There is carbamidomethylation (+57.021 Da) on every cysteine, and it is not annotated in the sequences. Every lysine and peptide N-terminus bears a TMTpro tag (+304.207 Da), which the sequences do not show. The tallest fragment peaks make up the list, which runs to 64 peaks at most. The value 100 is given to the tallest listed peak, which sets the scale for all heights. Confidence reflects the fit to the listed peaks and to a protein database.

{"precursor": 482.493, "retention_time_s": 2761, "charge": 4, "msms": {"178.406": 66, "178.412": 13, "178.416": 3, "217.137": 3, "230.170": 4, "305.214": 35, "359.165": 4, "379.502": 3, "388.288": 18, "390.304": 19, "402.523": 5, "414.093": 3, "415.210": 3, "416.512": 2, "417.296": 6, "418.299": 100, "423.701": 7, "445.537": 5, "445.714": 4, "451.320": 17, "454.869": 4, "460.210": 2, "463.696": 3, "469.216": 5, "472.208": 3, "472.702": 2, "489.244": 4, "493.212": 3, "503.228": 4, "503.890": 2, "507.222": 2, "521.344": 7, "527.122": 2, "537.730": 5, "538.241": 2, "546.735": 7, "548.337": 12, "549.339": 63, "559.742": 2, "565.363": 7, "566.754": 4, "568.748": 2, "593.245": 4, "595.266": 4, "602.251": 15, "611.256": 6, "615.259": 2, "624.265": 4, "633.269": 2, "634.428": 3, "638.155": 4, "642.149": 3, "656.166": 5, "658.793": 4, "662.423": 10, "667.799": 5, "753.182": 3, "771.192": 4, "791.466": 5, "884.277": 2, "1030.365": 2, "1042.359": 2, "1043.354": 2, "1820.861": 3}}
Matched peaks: 451.320 y1 | 565.363 y2 | 503.228 y6^2 | 568.748 y7^2 | 633.269 y8^2 | 418.299 b1 | 549.339 b2 | 662.423 b3 | 791.466 b4 | 548.337 y2-NH3 | 559.742 y7-H2O^2 | 624.265 y8-H2O^2 | 390.304 a1 | 521.344 a2 | 634.428 a3 | 305.214 intact tag
ID: LMIEMDGTENK with a calcium ion in place of two protons (+37.947 Da); the site is not settled
Estimated probability: 90%
Protein match: Alpha-enolase (ENO1, P06733)
Organism: Homo sapiens

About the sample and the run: Derived from Homo sapiens. Cells lysed in 8 M urea/EPPS, reduced (TCEP), alkylated (iodoacetamide), methanol-chloroform precipitated, trypsin digested, TMT labelled and fractionated; analysed on Orbitrap Fusion Lumos. Digestion was done with trypsin. Mass spectrometer Orbitrap Fusion Lumos, fragmentation HCD.